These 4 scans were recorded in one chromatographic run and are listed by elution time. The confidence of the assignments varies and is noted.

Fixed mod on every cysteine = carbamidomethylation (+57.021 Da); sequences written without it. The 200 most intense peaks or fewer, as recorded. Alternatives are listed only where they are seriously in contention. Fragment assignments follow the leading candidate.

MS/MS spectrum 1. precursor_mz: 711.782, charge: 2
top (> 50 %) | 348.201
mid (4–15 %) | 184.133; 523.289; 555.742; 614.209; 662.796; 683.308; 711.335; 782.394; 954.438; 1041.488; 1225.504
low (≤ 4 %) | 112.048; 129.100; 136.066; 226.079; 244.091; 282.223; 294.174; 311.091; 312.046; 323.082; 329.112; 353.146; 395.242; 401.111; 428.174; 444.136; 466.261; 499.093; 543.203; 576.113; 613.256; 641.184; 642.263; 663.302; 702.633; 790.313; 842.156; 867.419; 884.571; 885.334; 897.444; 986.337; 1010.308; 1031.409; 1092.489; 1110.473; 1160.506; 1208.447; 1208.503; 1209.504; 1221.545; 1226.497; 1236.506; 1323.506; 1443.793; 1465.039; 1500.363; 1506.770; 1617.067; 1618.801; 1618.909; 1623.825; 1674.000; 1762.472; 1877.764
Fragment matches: {"466.261": "y4", "523.289": "y5 +G", "683.308": "y6 +C", "782.394": "y7 +V", "954.438": "y9 +GD", "1041.488": "y10 +S", "1208.447": "y11 +S(+79.97)", "1323.506": "y12 +D", "641.184": "b6", "1110.473": "y11-H3PO4", "555.742": "y11-H3PO4^2+", "1225.504": "y12-H3PO4", "613.256": "y12-H3PO4^2+", "428.174": "b5-H3PO4", "543.203": "b6-H3PO4", "642.263": "b7-H3PO4", "1031.409": "b11-H3PO4", "662.796": "p-H3PO4^2+", "663.302": "p-H3PO4^2+ isotope", "1226.497": "y12-H3PO4 isotope"}
Proposed peptides:
1. VDS(+79.97)SGDVCGATFK [80%]
2. VDSS(+79.97)GDVCGATFK [15%]
Positional isomers that this scan does not fully resolve.
Precursor neutral mass: 1421.549 Da

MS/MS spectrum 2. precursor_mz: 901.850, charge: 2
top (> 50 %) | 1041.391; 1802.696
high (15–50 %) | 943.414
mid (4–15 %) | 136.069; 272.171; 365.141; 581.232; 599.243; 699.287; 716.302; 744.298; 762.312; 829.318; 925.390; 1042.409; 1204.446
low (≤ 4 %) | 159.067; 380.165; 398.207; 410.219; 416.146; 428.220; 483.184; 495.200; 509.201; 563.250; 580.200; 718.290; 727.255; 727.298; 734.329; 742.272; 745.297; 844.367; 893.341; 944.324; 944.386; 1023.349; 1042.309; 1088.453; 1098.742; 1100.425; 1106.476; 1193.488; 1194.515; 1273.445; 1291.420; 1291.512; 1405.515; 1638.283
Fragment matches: {"272.171": "y2 +PR", "742.272": "y6", "829.318": "y7 +S", "944.324": "y8 +D", "1041.391": "y9 +P", "1204.446": "y10 +Y", "1405.515": "y12 +NS", "599.243": "b5", "762.312": "b6 +Y", "428.220": "y4-H3PO4", "943.414": "y9-H3PO4", "1106.476": "y10-H3PO4", "1193.488": "y11-H3PO4", "1273.445": "y11-H2O", "380.165": "b3-H2O", "581.232": "b5-H2O", "744.298": "b6-H2O", "893.341": "p-NH3^2+", "365.141": "internal-SYN", "745.297": "b6-H2O isotope"}
Proposed peptides:
1. FSYNSYPDSTDSS(+79.97)PR [80%]
2. FSYNSYPDSTDS(+79.97)SPR [15%]
Positional isomers that this scan does not fully resolve.
Precursor neutral mass: 1801.685 Da

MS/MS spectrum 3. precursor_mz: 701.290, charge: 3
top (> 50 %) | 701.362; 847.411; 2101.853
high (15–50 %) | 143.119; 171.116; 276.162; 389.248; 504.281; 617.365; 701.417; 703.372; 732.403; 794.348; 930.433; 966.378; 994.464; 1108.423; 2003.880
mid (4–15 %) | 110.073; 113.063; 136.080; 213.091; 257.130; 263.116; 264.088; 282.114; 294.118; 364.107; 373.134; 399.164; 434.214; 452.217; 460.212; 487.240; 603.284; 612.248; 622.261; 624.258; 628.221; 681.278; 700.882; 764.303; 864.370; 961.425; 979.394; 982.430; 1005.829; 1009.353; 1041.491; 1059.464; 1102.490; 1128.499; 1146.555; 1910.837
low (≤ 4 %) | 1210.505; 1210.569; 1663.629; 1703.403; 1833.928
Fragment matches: {"276.162": "y2 +TR", "389.248": "y3 +L", "504.281": "y4 +D", "617.365": "y5 +L", "732.403": "y6 +D", "847.411": "y7 +D", "994.464": "y8 +M(+15.99)", "1210.505": "y10 +SE", "966.378": "y16^2+", "452.217": "b5", "612.248": "b6 +C", "1108.423": "b10", "628.221": "b11^2+ +M(+15.99)", "487.240": "y4-NH3", "434.214": "b5-H2O", "681.278": "b7-H3PO4", "794.348": "b8-H3PO4", "143.119": "a2", "2101.853": "p", "110.073": "immonium H"}
Proposed peptides:
1. AVGSHCS(+79.97)LSEM(+15.99)DDLDLTR [80%]
2. AVGSHCSLS(+79.97)EM(+15.99)DDLDLTR [15%]
Positional isomers that this scan does not fully resolve.
Organism: Arabidopsis thaliana; Precursor neutral mass: 2100.848 Da

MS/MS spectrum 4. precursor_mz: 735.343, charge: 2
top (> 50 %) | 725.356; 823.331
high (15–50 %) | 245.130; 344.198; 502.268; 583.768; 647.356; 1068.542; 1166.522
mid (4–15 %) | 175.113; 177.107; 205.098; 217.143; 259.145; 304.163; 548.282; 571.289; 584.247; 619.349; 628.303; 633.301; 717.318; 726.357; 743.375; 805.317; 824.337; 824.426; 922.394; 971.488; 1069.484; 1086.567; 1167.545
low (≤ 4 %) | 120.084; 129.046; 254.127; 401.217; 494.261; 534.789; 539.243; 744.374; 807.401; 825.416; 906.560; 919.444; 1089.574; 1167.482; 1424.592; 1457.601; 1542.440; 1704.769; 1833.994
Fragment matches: {"502.268": "y4", "823.331": "y7 +PGS(+79.97)", "922.394": "y8 +V", "1069.484": "y9 +F", "583.768": "y10^2+ +P", "633.301": "y11^2+ +V", "205.098": "b2 +GF", "304.163": "b3 +V", "401.217": "b4 +P", "548.282": "b5 +F", "647.356": "b6 +V", "1166.522": "b11", "571.289": "y5-H3PO4", "628.303": "y6-H3PO4", "725.356": "y7-H3PO4", "805.317": "y7-H2O", "824.426": "y8-H3PO4", "971.488": "y9-H3PO4", "1068.542": "b11-H3PO4", "245.130": "internal-PF", "344.198": "internal-FVP", "120.084": "immonium F", "726.357": "y7-H3PO4 isotope", "824.337": "y7 isotope"}
Proposed peptides:
1. GFVPFVPGS(+79.97)PTER [99%]
Calculated mass: 1468.6752 Da; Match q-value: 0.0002; Precursor neutral mass: 1468.671 Da; Order not fixed by the main ion series: G1-F2, P7-S9, P10-T11, E12-R13

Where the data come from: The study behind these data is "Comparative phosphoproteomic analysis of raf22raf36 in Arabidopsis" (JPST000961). The sample analysed here came from Arabidopsis thaliana. The study examines how the Raf-like kinases Raf36 and Raf22, which act downstream of SnRK2 kinases, shape abscisic acid (ABA) signalling in Arabidopsis. Phosphoproteomes of wild-type and raf22raf36-1 double mutant plants were compared to find proteins phosphorylated downstream of these kinases. Proteolytic enzyme: trypsin. Mass spectrometer used: TripleTOF 5600.